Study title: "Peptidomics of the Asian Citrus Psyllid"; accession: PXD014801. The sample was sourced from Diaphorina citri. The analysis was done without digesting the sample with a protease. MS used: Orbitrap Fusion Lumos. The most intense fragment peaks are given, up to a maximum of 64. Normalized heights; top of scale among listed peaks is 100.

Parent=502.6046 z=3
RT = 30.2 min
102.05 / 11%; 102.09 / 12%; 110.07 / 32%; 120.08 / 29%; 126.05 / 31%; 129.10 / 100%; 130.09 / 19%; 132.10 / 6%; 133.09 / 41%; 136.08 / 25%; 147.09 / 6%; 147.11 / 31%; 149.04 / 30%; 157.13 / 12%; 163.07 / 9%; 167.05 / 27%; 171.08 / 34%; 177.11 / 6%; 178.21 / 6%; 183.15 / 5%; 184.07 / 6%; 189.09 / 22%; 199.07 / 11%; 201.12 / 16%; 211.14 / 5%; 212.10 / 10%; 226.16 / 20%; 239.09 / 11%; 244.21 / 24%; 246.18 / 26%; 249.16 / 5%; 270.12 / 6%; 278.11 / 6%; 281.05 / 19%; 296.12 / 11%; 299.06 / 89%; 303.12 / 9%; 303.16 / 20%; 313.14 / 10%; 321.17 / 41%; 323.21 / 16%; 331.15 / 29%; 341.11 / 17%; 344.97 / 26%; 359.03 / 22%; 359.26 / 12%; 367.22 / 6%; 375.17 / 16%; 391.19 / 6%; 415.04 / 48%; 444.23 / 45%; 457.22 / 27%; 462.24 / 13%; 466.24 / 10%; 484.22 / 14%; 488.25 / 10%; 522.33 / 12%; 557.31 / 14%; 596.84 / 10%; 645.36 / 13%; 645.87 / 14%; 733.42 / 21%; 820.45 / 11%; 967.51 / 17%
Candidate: ESPPKFSPNYIVK
Conf.: 0.99
Precursor error: -0.4 ppm | Source protein: Cysteine proteinase COT44-like (LOC103506723, A0A1S3CWP8) | Neutral mass: 1504.792 Da | Residues whose order the peaks leave open: E1-S2, P4-K5, P8-N9
Explained peaks:
m/z 147.11: y1 +K
m/z 246.18: y2 +V
m/z 359.26: y3 +I
m/z 522.33: y4 +Y
m/z 733.42: y6 +PN
m/z 367.22: y6^2
m/z 820.45: y7 +S
m/z 967.51: y8 +F
m/z 596.84: y10^2 +PK
m/z 645.36: y11^2 +P
m/z 129.10: y1-H2O
m/z 130.09: y1-NH3
m/z 199.07: b2-H2O
m/z 296.12: b3-H2O
m/z 484.22: b9-NH3^2
m/z 102.05: a1
m/z 189.09: a2
m/z 323.21: PPK internal
m/z 375.17: PNY internal
m/z 391.19: NYI internal
m/z 557.31: PPKFS internal
m/z 120.08: imm(F)
m/z 136.08: imm(Y)
m/z 645.87: y11^2 13C